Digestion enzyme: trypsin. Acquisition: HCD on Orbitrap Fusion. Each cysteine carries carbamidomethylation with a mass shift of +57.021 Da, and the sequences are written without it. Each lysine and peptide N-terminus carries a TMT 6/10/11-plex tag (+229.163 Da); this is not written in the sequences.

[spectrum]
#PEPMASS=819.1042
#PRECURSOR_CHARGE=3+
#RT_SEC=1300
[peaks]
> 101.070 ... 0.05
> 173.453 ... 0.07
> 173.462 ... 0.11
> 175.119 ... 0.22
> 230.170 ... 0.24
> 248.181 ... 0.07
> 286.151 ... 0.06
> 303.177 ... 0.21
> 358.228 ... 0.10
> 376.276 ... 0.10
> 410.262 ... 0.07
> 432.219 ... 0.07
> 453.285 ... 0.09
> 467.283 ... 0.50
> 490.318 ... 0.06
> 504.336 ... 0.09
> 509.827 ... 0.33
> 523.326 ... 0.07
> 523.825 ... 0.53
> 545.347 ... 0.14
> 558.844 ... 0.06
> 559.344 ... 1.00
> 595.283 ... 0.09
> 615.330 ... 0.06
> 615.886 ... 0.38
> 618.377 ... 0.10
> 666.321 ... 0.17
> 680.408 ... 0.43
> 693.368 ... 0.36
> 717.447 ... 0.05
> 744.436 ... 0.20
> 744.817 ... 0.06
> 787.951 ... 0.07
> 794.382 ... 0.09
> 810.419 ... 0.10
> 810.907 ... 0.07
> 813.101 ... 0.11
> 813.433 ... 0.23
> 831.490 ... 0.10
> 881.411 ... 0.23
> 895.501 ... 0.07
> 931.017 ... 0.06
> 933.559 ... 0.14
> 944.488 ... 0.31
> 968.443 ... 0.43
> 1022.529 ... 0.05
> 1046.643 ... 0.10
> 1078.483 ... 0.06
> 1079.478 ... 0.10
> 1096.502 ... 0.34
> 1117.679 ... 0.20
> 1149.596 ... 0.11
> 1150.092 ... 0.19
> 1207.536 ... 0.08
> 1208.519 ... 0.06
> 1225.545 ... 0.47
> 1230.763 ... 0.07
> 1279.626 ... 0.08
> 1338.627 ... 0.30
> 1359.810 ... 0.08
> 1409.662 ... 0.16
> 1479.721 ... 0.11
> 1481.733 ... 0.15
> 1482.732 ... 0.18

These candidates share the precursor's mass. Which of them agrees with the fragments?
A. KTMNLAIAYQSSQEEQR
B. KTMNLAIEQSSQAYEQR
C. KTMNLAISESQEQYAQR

The peptide is KTMNLAIEQSSQAYEQR (B). Matching the b and y ions to the spectrum gives 15 for A, 27 for B and 15 for C.

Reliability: near certain, 99%
Peak assignments: Imm-Q at 101.07 | y1 at 175.12 | intact tag at 230.17 | y2-NH3 at 286.15 | y2 at 303.18 | b3 2+ at 410.26 | y3 at 432.22 | b4 2+ at 467.28 | b5 2+ at 523.83 | b6 2+ at 559.34 | y4 at 595.28 | b7 2+ at 615.89 | y5 at 666.32 | b8 2+ at 680.41 | b9 2+ at 744.44 | b10 2+ at 787.95 | y6 at 794.38 | parent-H2O 3+ at 813.10 | parent-NH3 3+ at 813.43 | y7 at 881.41 | b12 2+ at 895.50 | b13 2+ at 931.02 | b4 at 933.56 | y8 at 968.44 | b5 at 1046.64 | y9-H2O at 1078.48 | y9-NH3 at 1079.48 | y9 at 1096.50 | b6 at 1117.68 | y10-H2O at 1207.54 | y10-NH3 at 1208.52 | y10 at 1225.55 | b7 at 1230.76 | y11 at 1338.63 | b8 at 1359.81 | y12 at 1409.66
Probable second peptide in the scan: QQETLDVGSFQR/2 at m/z 818.93, with b3 at 615.33 | y6 at 693.37 | b6 at 944.49 | y9 at 1022.53 | y11 at 1279.63